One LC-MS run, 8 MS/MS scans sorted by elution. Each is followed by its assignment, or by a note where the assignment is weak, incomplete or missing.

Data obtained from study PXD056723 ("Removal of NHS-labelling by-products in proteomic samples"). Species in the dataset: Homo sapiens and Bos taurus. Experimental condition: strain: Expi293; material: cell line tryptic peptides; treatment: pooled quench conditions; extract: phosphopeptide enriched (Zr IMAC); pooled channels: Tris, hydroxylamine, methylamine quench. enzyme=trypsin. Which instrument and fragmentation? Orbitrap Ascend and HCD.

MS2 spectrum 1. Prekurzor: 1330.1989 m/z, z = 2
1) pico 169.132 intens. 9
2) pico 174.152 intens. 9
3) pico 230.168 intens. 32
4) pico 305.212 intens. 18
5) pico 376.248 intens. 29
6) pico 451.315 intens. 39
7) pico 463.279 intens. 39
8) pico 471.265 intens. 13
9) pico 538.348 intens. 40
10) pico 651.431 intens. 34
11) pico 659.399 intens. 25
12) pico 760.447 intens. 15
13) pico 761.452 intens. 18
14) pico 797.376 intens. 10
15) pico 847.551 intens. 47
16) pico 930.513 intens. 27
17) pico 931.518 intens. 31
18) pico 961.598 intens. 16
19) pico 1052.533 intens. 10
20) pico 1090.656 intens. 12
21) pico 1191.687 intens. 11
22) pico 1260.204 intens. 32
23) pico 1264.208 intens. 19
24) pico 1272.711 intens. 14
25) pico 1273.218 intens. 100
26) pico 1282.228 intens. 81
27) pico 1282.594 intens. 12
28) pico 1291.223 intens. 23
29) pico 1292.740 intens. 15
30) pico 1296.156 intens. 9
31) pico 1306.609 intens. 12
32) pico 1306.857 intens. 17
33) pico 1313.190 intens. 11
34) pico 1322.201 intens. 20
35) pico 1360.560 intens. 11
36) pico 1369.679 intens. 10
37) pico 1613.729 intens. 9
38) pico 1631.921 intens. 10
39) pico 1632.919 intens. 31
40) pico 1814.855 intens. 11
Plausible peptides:
* (+304.21)-ASPVTTS(+79.97)PTAATTQNPVLSK(+304.21) [more likely than not, 80%]
* (+304.21)-ASPVTT(+79.97)SPTAATTQNPVLSK(+304.21) [less likely, 20%]
The fragments leave the site open.
Ion assignments (best match):
m/z 451.315: y(1)
m/z 538.348: y(2)
m/z 651.431: y(3)
m/z 847.551: y(5)
m/z 961.598: y(6)
m/z 1631.921: y(13)
m/z 376.248: b(1)
m/z 463.279: b(2)
m/z 659.399: b(4)
m/z 760.447: b(5)
m/z 930.513: b(7)-H3PO4
m/z 305.212: tag ion
m/z 931.518: b(7)-H3PO4 M+1

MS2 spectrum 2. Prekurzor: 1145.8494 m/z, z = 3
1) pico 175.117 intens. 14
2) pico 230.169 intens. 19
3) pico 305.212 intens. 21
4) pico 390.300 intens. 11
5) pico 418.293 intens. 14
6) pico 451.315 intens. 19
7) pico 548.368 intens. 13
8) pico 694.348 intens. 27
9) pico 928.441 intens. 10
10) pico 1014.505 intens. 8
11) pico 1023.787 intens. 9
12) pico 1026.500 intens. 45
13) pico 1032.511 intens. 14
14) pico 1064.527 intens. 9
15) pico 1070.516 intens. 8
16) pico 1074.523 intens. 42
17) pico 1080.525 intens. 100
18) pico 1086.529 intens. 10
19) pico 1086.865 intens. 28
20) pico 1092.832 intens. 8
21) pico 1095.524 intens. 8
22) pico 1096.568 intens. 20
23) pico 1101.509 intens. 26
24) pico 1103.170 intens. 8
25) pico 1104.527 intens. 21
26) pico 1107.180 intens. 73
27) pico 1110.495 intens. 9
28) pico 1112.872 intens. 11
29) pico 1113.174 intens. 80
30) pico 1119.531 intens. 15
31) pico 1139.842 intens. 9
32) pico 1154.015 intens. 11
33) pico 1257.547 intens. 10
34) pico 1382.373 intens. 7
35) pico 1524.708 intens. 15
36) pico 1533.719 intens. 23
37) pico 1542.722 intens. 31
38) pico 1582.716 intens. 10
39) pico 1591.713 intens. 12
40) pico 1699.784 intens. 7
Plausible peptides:
* (+304.21)-LS(+79.97)QSSQDSS(+79.97)PVRNLQSFGTEEPAYSTR [less likely, 35%]
* (+304.21)-LSQS(+79.97)SQDSS(+79.97)PVRNLQSFGTEEPAYSTR [less likely, 25%]
* (+304.21)-LSQSS(+79.97)QDSS(+79.97)PVRNLQSFGTEEPAYSTR [less likely, 25%]
The fragments leave the site open.
Ion assignments (best match):
m/z 175.117: y(1)
m/z 694.348: y(6)
m/z 1110.495: y(10)
m/z 1699.784: y(15)
m/z 928.441: y(16)²⁺
m/z 1026.500: y(18)²⁺
m/z 418.293: b(1)
m/z 1104.527: y(20)-H3PO4²⁺
m/z 1032.511: b(7)-H3PO4
m/z 390.300: a(1)
m/z 1113.174: parent-H3PO4³⁺
m/z 1139.842: parent-H2O³⁺
m/z 305.212: tag ion

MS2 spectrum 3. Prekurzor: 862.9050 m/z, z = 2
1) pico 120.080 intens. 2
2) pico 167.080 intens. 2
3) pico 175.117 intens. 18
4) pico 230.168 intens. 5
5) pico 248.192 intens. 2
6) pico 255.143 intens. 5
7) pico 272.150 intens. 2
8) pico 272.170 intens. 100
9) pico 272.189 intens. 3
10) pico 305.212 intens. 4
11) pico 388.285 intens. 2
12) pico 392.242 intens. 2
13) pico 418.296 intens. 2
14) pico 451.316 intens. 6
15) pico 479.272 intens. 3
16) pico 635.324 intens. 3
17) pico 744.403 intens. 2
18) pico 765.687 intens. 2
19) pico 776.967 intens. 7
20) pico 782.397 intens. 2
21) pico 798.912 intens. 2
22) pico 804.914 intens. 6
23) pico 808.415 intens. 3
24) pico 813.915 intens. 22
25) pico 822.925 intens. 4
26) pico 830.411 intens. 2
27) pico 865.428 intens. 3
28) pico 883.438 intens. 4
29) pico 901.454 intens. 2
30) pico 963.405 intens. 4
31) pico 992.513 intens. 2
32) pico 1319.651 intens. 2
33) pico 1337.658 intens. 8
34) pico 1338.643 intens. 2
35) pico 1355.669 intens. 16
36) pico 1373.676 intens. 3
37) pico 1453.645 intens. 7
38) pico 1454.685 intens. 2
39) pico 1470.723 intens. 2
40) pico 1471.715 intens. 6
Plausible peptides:
* (+304.21)-SSS(+79.97)SFTPFIDPR [about even, 50%]
* (+304.21)-SSSS(+79.97)FTPFIDPR [about even, 45%]
The fragments leave the site open.
Ion assignments (best match):
m/z 175.117: y(1)
m/z 272.170: y(2)
m/z 744.403: y(6)
m/z 992.513: y(8)
m/z 392.242: b(1)
m/z 479.272: b(2)
m/z 1453.645: b(10)
m/z 255.143: y(2)-NH3
m/z 635.324: b(4)-H3PO4
m/z 782.397: b(5)-H3PO4
m/z 883.438: b(6)-H3PO4
m/z 963.405: b(6)-H2O
m/z 1355.669: b(10)-H3PO4
m/z 813.915: parent-H3PO4²⁺
m/z 120.080: immonium F
m/z 305.212: tag ion

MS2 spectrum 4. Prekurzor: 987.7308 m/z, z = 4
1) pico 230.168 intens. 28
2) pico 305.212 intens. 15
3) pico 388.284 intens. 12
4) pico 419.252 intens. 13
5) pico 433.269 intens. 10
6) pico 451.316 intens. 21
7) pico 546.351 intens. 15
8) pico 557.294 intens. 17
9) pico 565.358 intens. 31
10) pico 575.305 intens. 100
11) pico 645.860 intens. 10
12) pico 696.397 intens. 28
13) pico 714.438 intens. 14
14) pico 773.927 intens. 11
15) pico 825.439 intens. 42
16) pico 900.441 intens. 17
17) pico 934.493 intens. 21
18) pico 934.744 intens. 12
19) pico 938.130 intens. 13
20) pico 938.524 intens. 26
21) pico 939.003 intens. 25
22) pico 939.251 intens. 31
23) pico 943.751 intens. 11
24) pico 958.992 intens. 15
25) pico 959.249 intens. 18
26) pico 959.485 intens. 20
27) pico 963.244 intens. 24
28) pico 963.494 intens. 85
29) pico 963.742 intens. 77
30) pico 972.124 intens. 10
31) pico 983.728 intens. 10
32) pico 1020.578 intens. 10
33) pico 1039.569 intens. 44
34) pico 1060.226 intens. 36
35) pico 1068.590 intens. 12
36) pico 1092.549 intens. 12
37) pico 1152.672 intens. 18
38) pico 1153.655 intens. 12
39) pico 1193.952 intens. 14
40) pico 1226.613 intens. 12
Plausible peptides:
* (+304.21)-NSS(+79.97)PPPS(+79.97)PNK(+304.21)NNNAVDSGIHLTIEMNK(+304.21) [more likely than not, 75%]
* (+304.21)-NS(+79.97)SPPPS(+79.97)PNK(+304.21)NNNAVDSGIHLTIEMNK(+304.21) [less likely, 10%]
The fragments leave the site open.
Ion assignments (best match):
m/z 451.316: y(1)
m/z 565.358: y(2)
m/z 696.397: y(3)
m/z 825.439: y(4)
m/z 938.524: y(5)
m/z 1039.569: y(6)
m/z 773.927: y(11)²⁺
m/z 1092.549: y(24)³⁺
m/z 419.252: b(1)
m/z 575.305: b(3)-H3PO4
m/z 963.244: parent-H3PO4⁴⁺
m/z 305.212: tag ion
m/z 963.494: parent-H3PO4⁴⁺ M+1
m/z 963.742: parent-H3PO4⁴⁺ M+2

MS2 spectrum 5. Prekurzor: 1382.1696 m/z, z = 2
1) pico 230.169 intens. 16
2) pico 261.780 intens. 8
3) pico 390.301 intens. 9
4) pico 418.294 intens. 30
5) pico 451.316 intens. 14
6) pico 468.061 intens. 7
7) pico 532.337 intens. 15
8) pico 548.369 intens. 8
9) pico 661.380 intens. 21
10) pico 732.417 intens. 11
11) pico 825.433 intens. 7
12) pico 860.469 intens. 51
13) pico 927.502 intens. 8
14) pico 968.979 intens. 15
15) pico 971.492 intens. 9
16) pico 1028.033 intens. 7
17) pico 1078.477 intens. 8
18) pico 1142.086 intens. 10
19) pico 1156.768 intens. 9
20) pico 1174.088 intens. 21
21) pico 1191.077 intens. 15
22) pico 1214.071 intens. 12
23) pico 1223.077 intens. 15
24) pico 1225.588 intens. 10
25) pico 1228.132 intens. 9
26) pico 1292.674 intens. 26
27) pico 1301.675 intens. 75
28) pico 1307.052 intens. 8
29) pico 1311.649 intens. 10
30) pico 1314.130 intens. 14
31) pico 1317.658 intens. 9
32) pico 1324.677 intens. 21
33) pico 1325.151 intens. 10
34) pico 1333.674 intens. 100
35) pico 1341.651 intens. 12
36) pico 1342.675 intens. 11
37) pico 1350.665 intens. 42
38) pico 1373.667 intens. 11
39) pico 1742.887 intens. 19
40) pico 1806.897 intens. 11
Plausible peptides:
* (+304.21)-LNEAQPSTIATSM(+15.99)RDSLIDS(+79.97)LT [about even, 55%]
Ion assignments:
m/z 418.294: b(1)
m/z 532.337: b(2)
m/z 661.380: b(3)
m/z 732.417: b(4)
m/z 860.469: b(5)
m/z 1174.088: b(19)-NH3²⁺
m/z 1314.130: b(21)-NH3²⁺
m/z 390.301: a(1)
m/z 1373.667: parent-NH3²⁺

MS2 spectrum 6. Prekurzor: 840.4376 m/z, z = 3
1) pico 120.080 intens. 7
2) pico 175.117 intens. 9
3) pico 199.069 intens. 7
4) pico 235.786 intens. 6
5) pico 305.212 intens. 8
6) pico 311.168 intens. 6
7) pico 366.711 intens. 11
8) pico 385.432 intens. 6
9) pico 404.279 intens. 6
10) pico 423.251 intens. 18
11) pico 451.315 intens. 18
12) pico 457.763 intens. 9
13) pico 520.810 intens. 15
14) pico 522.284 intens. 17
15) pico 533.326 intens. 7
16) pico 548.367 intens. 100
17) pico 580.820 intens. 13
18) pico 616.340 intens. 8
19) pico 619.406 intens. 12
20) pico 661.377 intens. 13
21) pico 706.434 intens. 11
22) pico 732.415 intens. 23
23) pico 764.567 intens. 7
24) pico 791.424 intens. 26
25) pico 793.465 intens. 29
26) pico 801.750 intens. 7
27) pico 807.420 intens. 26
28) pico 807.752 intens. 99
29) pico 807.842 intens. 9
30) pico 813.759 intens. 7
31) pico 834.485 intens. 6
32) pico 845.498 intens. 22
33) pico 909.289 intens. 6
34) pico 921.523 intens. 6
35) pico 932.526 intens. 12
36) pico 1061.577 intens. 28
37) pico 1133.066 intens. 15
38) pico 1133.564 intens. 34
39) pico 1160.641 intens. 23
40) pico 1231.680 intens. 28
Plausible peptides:
* (+304.21)-VEQALSEVASS(+79.97)LQSSAPK(+304.21) [more likely than not, 70%]
* (+304.21)-VEQALSEVAS(+79.97)SLQSSAPK(+304.21) [less likely, 30%]
The fragments leave the site open.
Ion assignments (best match):
m/z 451.315: y(1)
m/z 548.367: y(2)
m/z 619.406: y(3)
m/z 706.434: y(4)
m/z 793.465: y(5)
m/z 921.523: y(6)
m/z 404.279: b(1)
m/z 533.326: b(2)
m/z 661.377: b(3)
m/z 732.415: b(4)
m/z 845.498: b(5)
m/z 932.526: b(6)
m/z 1061.577: b(7)
m/z 1160.641: b(8)
m/z 1231.680: b(9)
m/z 305.212: tag ion

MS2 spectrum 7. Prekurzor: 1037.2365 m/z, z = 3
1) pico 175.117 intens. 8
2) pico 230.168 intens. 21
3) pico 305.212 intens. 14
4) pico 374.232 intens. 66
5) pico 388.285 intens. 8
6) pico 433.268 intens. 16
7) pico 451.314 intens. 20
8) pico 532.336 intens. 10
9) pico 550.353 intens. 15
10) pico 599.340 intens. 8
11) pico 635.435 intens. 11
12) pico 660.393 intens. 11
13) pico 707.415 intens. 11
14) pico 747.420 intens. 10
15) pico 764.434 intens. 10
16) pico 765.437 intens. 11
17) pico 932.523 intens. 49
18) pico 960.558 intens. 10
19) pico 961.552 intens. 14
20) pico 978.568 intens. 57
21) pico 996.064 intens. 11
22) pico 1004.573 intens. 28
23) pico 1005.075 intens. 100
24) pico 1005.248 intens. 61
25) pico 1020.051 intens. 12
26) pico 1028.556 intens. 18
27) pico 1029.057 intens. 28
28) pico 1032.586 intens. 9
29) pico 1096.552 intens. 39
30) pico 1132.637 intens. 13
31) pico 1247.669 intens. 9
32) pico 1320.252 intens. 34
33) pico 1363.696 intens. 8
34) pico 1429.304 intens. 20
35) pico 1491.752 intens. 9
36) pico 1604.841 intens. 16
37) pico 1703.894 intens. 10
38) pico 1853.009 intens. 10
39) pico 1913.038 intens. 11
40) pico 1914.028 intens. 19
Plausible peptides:
* (+304.21)-S(+79.97)PPK(+304.21)VPIVIQDDSLPAGPPPQIR [highly likely, 90%]
Ion assignments:
m/z 175.117: y(1)
m/z 707.415: y(6)
m/z 764.434: y(7)
m/z 932.523: y(9)
m/z 1132.637: y(11)
m/z 1247.669: y(12)
m/z 1913.038: y(18)
m/z 599.340: b(5)²⁺
m/z 550.353: b(5)-H3PO4²⁺
m/z 1004.573: parent-H3PO4³⁺
m/z 305.212: tag ion
m/z 1914.028: y(18) M+1

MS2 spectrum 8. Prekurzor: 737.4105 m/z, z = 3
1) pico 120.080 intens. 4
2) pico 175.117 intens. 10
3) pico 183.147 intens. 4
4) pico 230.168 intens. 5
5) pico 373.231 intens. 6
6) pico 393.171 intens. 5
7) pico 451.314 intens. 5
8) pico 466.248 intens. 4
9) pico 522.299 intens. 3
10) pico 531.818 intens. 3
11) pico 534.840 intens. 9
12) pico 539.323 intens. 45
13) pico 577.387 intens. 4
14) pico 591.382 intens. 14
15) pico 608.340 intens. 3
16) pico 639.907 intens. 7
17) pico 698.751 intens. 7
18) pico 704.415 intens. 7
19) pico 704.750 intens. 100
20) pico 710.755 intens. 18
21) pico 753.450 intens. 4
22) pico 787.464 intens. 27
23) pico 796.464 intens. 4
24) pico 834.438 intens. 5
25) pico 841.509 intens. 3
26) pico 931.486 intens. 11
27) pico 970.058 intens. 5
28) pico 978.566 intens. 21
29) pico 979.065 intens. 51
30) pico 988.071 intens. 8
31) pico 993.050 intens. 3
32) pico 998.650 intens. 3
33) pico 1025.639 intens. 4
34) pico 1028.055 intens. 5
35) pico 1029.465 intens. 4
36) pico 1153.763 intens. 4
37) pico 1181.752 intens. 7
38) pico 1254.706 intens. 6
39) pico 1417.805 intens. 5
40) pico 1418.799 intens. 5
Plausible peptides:
* (+304.21)-GGGLRLPLLPPES(+79.97)PGPLR [highly likely, 90%]
Ion assignments:
m/z 175.117: y(1)
m/z 539.323: y(5)
m/z 1029.465: y(9)
m/z 373.231: b(5)²⁺
m/z 534.840: b(8)²⁺
m/z 1181.752: b(9)
m/z 591.382: b(9)²⁺
m/z 639.907: b(10)²⁺
m/z 522.299: y(5)-NH3
m/z 608.340: y(6)-H3PO4
m/z 834.438: y(8)-H3PO4
m/z 931.486: y(9)-H3PO4
m/z 466.248: y(9)-H3PO4²⁺
m/z 1254.706: y(12)-H3PO4
m/z 841.509: b(6)-NH3
m/z 787.464: b(13)-H3PO4²⁺
m/z 1153.763: a(9)
m/z 704.750: parent-H3PO4³⁺